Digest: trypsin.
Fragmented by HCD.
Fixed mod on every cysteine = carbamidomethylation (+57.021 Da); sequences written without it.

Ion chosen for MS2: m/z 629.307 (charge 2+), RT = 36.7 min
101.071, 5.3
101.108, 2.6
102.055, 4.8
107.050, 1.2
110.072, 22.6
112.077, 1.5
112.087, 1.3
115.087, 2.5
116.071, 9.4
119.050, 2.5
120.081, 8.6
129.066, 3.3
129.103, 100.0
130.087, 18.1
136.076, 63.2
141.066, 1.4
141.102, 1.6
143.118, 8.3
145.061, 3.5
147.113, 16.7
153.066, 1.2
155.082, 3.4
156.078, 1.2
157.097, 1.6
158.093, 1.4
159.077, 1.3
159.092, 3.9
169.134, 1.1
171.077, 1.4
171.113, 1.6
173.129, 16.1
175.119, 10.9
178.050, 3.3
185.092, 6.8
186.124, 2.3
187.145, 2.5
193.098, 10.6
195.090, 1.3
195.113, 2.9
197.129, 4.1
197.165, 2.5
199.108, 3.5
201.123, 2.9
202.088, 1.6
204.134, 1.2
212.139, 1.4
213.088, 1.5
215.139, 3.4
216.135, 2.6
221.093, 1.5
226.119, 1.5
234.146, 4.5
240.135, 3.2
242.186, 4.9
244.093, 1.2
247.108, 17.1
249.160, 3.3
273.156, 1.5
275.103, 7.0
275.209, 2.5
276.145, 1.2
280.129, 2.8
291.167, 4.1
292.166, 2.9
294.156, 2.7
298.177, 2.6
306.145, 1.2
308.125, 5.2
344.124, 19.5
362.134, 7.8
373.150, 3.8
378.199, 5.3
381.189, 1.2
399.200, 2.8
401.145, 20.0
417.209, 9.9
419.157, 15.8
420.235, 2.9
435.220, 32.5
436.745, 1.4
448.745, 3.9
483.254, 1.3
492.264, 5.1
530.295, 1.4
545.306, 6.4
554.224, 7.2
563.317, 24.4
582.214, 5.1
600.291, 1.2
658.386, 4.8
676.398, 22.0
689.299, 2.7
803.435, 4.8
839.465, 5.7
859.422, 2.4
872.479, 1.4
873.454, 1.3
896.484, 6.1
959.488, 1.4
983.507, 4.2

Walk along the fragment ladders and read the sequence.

Taking the precursor at m/z 629.307 with its charge of 2+, we get a neutral mass of 1256.599 Da.

Reading from the C-terminal end, the y series starts at water plus a proton (19.018):
y1 147.113: +128.095 = K
y2 234.146: +87.033 = S
y3 291.167: +57.021 = G
y4 378.199: +87.032 = S
y5 435.220: +57.021 = G
y6 563.317: +128.097 = K
y7 676.398: +113.081 = L/I
y8 839.465: +163.067 = Y
y9 896.484: +57.019 = G
y10 983.507: +87.023 = S
Going from the last y ion to the whole peptide (MH+): 274.10 = perhaps H + H

b ions in order from the N-terminus, measured from a proton (1.007):
b 275.103: +274.096 = a stretch of undetermined residues
b 362.134: +87.031 = S
b 419.157: +57.023 = G
b 582.214: +163.057 = Y

Together the steps give <gap 274.096>SGYLKGSGSK, with each open stretch written as its mass. Any L could be I.

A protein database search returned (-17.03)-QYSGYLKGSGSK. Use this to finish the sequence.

The gap of 274.096 is (-17.03)-QY, calculated 274.095.
Total: 1256.604 Da calculated, 1256.599 Da from the precursor.

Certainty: high, 99%
Peak labels: y(1)-18 (129.10); immonium Y (136.08); y(5) (435.22); y(6) (563.32); y(7) (676.40); b(4)-18 (401.15); b(3)-18 (344.12); y(1)-17 (130.09); a(2) (247.11); y(1) (147.11); b(4) (419.16); int(GY-28) (193.10); y(5)-18 (417.21); b(3) (362.13); a(5) (554.22); b(2) (275.10); y(6)-18 (545.31); y(9) (896.48); y(8) (839.47); y(4) (378.20); immonium Q (101.07); int(YSG) (308.13); y(10)^2+ (492.26); b(5) (582.21); int(LK) (242.19); y(7)-18 (658.39); y(2) (234.15); y(10) (983.51); y(3) (291.17); y(9)^2+ (448.75); int(SG) (145.06); y(8)^2+ (420.24); immonium K (101.11); y(2)-18 (216.14); int(KG) (186.12); y(3)-18 (273.16); int(GY) (221.09); y(10)-18^2+ (483.25)